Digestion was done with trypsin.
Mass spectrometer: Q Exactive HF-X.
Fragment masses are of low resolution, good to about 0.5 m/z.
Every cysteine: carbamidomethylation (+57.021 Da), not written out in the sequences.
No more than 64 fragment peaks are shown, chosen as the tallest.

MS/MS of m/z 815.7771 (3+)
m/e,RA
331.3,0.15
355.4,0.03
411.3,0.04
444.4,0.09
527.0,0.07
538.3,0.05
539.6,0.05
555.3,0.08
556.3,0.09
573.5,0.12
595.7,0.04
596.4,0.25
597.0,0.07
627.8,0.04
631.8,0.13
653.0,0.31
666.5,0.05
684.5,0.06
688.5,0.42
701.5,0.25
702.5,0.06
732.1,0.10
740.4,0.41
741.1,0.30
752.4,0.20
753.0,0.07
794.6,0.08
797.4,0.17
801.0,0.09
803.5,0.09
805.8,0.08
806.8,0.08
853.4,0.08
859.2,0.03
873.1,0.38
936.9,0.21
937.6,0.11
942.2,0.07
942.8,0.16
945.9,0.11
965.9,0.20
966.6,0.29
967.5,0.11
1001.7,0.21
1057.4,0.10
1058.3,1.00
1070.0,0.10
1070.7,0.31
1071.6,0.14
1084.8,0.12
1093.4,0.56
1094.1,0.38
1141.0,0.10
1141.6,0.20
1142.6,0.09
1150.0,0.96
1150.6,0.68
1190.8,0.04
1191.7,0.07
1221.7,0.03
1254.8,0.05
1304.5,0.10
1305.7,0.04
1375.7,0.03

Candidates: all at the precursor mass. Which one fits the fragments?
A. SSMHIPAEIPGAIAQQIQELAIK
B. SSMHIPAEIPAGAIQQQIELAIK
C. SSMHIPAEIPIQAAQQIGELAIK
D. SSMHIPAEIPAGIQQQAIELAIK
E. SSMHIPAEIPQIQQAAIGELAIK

Chosen: A (SSMHIPAEIPGAIAQQIQELAIK). Matched b and y ions by option: 28 for A, 25 for B, 20 for C, 22 for D and 22 for E.

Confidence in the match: very strong, 99%
Peak labels: {"y3": 331.3, "y4": 444.4, "b5-H2O": 538.3, "y5-H2O": 555.3, "b5": 556.3, "y5": 573.5, "b12^2": 596.4, "y11^2": 627.8, "b13^2": 653.0, "y6-NH3": 684.5, "b14^2": 688.5, "y6": 701.5, "y6 M+1": 702.5, "y14^2": 740.4, "b15^2": 752.4, "y15^2": 797.4, "b8": 853.4, "b17^2": 873.1, "b18^2 or y18-H2O^2": 936.9, "y8": 942.8, "y18^2": 945.9, "b9": 966.6, "b9 M+1": 967.5, "b19^2": 1001.7, "b20^2": 1058.3, "y9": 1070.7, "y9 M+1": 1071.6, "b21-H2O^2": 1084.8, "b21^2": 1093.4, "y10": 1141.6, "y10 M+1": 1142.6, "b22^2": 1150.0, "b12": 1191.7, "y11": 1254.8, "b14": 1375.7}